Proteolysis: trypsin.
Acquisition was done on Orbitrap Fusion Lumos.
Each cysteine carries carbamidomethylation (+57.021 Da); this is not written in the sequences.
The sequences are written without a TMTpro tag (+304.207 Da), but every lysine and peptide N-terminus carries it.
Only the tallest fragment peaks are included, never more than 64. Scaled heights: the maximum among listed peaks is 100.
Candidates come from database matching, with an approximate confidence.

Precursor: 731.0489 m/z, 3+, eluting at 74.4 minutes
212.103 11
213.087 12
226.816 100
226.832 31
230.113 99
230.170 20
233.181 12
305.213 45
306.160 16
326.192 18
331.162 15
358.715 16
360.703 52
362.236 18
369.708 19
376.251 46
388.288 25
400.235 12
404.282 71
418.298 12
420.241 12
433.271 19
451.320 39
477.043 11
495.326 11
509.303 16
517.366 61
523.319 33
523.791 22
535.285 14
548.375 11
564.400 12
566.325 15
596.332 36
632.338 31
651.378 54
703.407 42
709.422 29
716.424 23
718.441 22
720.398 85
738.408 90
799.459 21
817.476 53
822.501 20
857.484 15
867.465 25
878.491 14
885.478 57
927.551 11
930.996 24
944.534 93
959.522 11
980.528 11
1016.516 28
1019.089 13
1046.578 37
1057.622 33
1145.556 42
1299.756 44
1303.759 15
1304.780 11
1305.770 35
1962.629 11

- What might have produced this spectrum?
  AFQSFMEPADKTPN 99%

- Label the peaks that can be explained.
  y2-H2O: 212.103
y2-NH3: 213.087
y2: 230.113
tag ion: 305.213
y3: 331.162
b1: 376.251
a2: 495.326
b2: 523.319
y7++: 523.791
b3: 651.378
internal PADK: 716.424
b4-H2O: 720.398
b4: 738.408
internal PADKT: 817.476
a5: 857.484
b5-H2O: 867.465
y5: 878.491
b5: 885.478
b11++: 930.996
b6: 1016.516
y7: 1046.578
b7: 1145.556